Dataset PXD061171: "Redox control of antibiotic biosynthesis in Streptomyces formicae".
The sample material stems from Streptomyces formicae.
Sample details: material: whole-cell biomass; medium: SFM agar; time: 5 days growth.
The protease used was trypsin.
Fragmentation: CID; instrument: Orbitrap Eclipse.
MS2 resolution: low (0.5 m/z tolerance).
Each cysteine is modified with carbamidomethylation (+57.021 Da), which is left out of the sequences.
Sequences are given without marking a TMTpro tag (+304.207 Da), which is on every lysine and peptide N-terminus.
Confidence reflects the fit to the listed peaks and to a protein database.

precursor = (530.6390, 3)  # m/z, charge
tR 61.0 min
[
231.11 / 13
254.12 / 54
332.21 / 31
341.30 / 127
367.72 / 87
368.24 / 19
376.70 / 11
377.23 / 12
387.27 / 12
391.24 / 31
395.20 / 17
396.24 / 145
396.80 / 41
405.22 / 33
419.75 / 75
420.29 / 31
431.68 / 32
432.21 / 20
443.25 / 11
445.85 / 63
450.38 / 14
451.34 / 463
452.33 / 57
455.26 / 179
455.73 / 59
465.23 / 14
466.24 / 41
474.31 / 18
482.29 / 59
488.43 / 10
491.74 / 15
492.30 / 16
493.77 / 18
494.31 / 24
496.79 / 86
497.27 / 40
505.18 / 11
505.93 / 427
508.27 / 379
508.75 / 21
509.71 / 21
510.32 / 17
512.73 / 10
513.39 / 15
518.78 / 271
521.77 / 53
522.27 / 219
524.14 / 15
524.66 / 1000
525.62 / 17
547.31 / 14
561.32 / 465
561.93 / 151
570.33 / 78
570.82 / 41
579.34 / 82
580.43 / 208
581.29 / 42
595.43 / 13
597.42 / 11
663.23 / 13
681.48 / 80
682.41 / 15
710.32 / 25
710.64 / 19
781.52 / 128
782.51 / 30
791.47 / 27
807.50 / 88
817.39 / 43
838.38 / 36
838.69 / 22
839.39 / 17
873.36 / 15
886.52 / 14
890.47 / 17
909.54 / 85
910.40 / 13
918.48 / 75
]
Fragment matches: 451.34 y(1); 580.43 y(2); 681.48 y(3); 341.30 y(3)^2; 405.22 y(5)^2; 561.93 y(8)^2; 781.52 b(4); 391.24 b(4)^2; 419.75 b(5)^2; 909.54 b(6); 455.26 b(6)^2; 505.93 b(7)^2; 570.33 b(8)^2; 367.72 y(4)-18^2; 791.47 y(5)-18; 396.24 y(5)-18^2; 579.34 b(2)-18; 496.79 b(7)-18^2; 561.32 b(8)-18^2; 524.66 prec-18^3; 452.33 y(1) isotope; 581.29 y(2) isotope; 682.41 y(3) isotope; 782.51 b(4) isotope; 910.40 b(6) isotope
Peptide call: YELAGATEK (confident, 99%)
Mods: only the fixed ones | Calculated monoisotopic mass: 1588.8958 Da | Error: -0.4 ppm | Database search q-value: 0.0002 | Source protein: Mycothiol-dependent maleylpyruvate isomerase metal-binding domain-containing protein (KY5_3651c, A0A291QAF0) | Residues whose order the peaks leave open: E2-A4